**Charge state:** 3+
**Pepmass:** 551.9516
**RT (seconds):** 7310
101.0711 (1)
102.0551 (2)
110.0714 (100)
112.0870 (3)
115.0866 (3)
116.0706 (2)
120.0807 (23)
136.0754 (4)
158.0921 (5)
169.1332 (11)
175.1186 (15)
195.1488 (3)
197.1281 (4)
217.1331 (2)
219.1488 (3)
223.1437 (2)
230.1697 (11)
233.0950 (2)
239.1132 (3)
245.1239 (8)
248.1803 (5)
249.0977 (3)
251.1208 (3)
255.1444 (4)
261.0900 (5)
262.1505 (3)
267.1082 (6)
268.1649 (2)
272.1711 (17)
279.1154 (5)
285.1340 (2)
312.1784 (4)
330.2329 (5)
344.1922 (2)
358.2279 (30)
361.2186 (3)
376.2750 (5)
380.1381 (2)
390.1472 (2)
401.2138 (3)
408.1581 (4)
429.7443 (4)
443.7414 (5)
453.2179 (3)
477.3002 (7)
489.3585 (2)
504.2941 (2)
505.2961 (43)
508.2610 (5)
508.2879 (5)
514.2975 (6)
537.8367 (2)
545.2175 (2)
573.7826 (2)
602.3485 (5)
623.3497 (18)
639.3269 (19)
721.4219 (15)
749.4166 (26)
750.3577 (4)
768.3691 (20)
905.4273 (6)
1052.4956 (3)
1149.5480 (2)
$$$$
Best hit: (tmt)-QFPFHEMFVSR (confidence 99%)
Mods: a TMT 6/10/11-plex tag on the N-terminus
Monoisotopic mass: 1652.8336 Da
Intensity explained: 79%
Fragment annotation: {"imm(Q)": 101.0711, "imm(E)": 102.0551, "imm(H)": 110.0714, "imm(R-NH3)": 112.0870, "imm(F)": 120.0807, "y1-NH3": 158.0921, "y1": 175.1186, "intact tag": 230.1697, "int EM-CO": 233.0950, "int HE-CO": 239.1132, "y2-NH3": 245.1239, "int HE-H2O": 249.0977, "int MF-CO": 251.1208, "int EM": 261.0900, "y2": 262.1505, "int HE": 267.1082, "int MF": 279.1154, "int FH": 285.1340, "a1": 330.2329, "y3-NH3": 344.1922, "b1": 358.2279, "y3": 361.2186, "int EMF-H2O": 390.1472, "int EMF": 408.1581, "b5(2+)": 443.7414, "y7(2+)": 453.2179, "a2": 477.3002, "b2": 505.2961, "b6(2+)": 508.2610, "y4": 508.2879, "int FHEM": 545.2175, "b7(2+)": 573.7826, "b3": 602.3485, "y5": 639.3269, "a4": 721.4219, "b4": 749.4166, "y6-H2O": 750.3577, "y6": 768.3691, "y7": 905.4273, "y8": 1052.4956, "y9": 1149.5480}

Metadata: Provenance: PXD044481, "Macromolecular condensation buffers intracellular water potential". Material from Mus musculus was analysed. The sample: material: primary lung fibroblasts; tmt channels: control, hypoosmotic, hyperosmotic, low temperature, high temperature (duplicates) mixed in one run. The protease here was trypsin. MS/MS on Q Exactive, fragmentation by HCD.